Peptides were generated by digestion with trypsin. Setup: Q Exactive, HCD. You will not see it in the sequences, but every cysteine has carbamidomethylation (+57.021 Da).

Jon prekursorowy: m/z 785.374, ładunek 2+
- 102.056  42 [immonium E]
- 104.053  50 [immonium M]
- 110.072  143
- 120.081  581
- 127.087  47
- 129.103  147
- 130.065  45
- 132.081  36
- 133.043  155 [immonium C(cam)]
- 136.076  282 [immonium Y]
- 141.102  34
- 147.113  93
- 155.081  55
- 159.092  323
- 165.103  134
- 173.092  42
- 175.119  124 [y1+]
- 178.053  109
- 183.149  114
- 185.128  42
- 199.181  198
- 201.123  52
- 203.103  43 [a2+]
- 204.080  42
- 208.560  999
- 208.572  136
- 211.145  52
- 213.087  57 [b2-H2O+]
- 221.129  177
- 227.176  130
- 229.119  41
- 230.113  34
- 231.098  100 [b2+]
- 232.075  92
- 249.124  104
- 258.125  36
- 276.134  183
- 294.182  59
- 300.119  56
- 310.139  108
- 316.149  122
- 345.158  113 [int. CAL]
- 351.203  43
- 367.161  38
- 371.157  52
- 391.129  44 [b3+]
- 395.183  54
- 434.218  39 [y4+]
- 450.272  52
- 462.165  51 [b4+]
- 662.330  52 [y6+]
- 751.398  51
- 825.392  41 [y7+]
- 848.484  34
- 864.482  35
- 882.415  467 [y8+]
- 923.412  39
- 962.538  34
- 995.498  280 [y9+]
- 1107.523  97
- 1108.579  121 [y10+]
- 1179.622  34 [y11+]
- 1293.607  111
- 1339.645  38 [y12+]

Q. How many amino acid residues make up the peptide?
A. Residues: 14.

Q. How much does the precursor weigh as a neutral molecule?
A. The m/z less the proton mass (1.00728), all multiplied by 2, is 1568.733 Da.

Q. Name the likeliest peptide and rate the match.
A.
1) TECALLGYVEAMGR [0.99]

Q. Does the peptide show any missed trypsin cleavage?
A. No, none.

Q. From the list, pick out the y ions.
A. y1, y4, y6, y7, y8, y9, y10, y11 and y12.

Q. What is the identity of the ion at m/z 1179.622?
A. m/z 1179.622 corresponds to y11+, i.e. the last 11 residues (ALLGYVEAMGR), charge 1+.